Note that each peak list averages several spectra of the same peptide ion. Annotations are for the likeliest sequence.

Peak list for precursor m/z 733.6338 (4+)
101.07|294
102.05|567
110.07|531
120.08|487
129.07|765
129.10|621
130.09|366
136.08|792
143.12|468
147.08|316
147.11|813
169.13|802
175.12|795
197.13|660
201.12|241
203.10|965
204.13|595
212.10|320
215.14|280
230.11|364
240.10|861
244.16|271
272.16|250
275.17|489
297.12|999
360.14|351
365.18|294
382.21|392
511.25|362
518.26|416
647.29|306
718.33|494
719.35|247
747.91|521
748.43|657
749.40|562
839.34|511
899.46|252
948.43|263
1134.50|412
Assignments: 101.07 Q immonium; 102.05 E immonium; 120.08 F immonium; 129.10 y1-H2O; 130.09 y1-NH3; 147.11 y1; 204.13 y2; 272.16 internal GLT; 275.17 y3; 360.14 internal ETE; 518.26 y5; 647.29 y6; 718.33 y7; 948.43 y9; 1134.50 y11
Match: KFAVLKEQGLTPVLC(cam)IGETEAENEAGK
Confidence: probable
Modified residues: carbamidomethylation on C15
Share of listed intensity explained: 34%
Bonds covered: 8 of 26
Organism: Escherichia coli

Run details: Sample origin: Escherichia coli. Fragmentation by HCD.